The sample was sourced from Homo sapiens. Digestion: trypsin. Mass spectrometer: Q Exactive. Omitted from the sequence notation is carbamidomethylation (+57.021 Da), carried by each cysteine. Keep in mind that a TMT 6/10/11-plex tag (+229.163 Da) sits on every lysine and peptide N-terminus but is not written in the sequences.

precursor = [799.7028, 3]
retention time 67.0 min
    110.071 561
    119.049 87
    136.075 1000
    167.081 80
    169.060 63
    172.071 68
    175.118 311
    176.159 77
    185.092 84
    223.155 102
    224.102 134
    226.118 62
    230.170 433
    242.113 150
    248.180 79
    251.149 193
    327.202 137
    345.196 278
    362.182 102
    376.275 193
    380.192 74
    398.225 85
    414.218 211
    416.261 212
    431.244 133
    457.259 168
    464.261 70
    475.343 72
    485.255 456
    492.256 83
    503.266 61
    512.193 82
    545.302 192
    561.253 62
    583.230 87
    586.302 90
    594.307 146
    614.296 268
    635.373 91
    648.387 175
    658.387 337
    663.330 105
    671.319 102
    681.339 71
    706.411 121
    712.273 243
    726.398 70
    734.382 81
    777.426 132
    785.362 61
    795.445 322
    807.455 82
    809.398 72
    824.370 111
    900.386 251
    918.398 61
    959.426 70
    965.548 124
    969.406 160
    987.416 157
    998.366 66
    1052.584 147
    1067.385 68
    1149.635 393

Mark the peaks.
ion	m/z
Imm-H	110.071
Imm-Y	136.075
int PS-18	167.081
int GN	172.071
y1	175.118
int PS	185.092
int IH-28	223.155
int PSG-18	224.102
tag ion	230.170
int PSG	242.113
int IH	251.149
b1	345.196
int HLE-18	362.182
int HLE	380.192
y6^2+	398.225
b2-98	414.218
y3	416.261
b3-98	485.255
int PSGIH	492.256
b2	512.193
y4	545.302
b3	583.230
b4-98	614.296
y5	658.387
b5-98	671.319
b4	712.273
b6-98	785.362
y6	795.445
b7-98	900.386
y8	965.548
b8-98	987.416
b7	998.366
y9	1052.584
b8-18	1067.385
y10	1149.635

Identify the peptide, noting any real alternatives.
{"DS(+79.97)AEGNDSYPSGIHLELQR": 0.99}

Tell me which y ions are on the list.
y1, y3, y4, y5, y6, y8, y9 and y10.

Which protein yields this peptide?
Sulfate transporter (SLC26A2, P50443), residues 15 to 33.

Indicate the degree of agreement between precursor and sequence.
Since the calculated m/z is 799.7022, the error works out to +0.7 ppm.